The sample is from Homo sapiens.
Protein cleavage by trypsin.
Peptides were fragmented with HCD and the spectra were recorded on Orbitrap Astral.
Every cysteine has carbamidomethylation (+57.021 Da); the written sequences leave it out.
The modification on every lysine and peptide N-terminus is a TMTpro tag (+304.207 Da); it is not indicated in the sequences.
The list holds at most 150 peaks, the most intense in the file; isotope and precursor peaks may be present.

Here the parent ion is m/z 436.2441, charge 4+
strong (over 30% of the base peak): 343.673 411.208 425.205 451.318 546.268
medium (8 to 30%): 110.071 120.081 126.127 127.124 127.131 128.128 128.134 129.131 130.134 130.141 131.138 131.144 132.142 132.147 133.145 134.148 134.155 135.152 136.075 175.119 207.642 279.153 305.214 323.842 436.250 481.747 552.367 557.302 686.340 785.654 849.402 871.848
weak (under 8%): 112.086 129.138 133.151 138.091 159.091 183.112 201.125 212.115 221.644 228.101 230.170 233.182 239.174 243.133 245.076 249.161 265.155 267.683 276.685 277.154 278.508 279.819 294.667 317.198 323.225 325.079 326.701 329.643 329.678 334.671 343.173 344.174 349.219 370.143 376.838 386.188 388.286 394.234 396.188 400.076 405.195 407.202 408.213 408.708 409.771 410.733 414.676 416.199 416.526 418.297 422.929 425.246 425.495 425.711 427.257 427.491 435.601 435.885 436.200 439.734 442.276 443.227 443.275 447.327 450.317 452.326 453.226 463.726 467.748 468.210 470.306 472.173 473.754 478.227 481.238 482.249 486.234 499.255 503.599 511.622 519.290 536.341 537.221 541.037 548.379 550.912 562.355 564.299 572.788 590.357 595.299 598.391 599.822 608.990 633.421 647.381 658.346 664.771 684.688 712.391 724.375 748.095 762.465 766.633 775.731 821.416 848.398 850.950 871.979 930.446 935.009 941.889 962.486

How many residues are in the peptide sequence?
Residue count: 9.

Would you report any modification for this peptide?
Negative.

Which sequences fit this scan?
HDEYLEVTK
Reliability: 99%

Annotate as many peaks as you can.
110.071 = immonium H | 126.127 = reporter ion | 127.124 = reporter ion | 127.131 = reporter ion | 128.128 = reporter ion | 128.134 = reporter ion | 129.131 = reporter ion | 129.138 = reporter ion | 130.134 = reporter ion | 130.141 = reporter ion | 131.138 = reporter ion | 131.144 = reporter ion | 132.142 = reporter ion | 132.147 = reporter ion | 133.145 = reporter ion | 133.151 = reporter ion | 134.148 = reporter ion | 134.155 = reporter ion | 135.152 = reporter ion | 136.075 = immonium Y | 243.133 = int. LE | 245.076 = int. DE | 267.683 = y_2-H2O^2 | 276.685 = y_2^2 | 277.154 = int. YL | 279.153 = b_2^2 | 305.214 = intact tag | 334.671 = b_3-H2O^2 | 343.673 = b_3^2 | 344.174 = b_3^2 isotope | 416.199 = b_4-H2O^2 | 425.205 = b_4^2 | 442.276 = b_1 | 451.318 = y_1 | 452.326 = y_1 isotope | 481.747 = b_5^2 | 482.249 = b_5^2 isotope | 546.268 = b_6^2 | 552.367 = y_2 | 557.302 = b_2 | 633.421 = y_3-H2O | 658.346 = a_3 | 686.340 = b_3 | 762.465 = y_4-H2O | 849.402 = b_4 | 962.486 = b_5

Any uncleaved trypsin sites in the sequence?
Missed sites: 0.